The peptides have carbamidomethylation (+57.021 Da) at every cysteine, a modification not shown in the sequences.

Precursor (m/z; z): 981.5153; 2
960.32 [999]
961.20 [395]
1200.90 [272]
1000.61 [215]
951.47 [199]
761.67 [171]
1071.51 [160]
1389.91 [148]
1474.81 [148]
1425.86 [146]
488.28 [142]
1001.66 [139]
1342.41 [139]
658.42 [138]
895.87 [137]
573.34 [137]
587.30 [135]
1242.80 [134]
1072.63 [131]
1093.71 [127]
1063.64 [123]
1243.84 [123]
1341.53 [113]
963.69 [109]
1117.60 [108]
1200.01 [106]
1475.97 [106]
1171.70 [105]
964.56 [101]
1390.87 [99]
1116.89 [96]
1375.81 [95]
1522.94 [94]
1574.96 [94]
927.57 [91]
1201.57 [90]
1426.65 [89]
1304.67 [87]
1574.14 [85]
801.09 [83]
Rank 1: TGISDVFAK(carb)NDLAVVDVR
Certainty: possible, 40%
Precursor neutral mass: 1961.016 Da
Fragment annotation: 1000.61 = y9; 1389.91 = y12; 1474.81 = b14; 488.28 = y4; 1001.66 = y9 iso1; 658.42 = y6; 573.34 = b6; 587.30 = y5 or b11-H2O^2; 1242.80 = y11; 1243.84 = y11 iso1; 1475.97 = b14 iso1; 1171.70 = y10; 1390.87 = y12 iso1; 1375.81 = b13; 1304.67 = b12

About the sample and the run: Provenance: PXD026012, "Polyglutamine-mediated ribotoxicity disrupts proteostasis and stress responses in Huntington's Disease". The study covers Homo sapiens and Mus musculus. Sample details: method: CID, ion trap MS/MS peak list (MaxQuant). Protease used: trypsin. Low-resolution MS/MS; allow 0.5 m/z on fragment masses.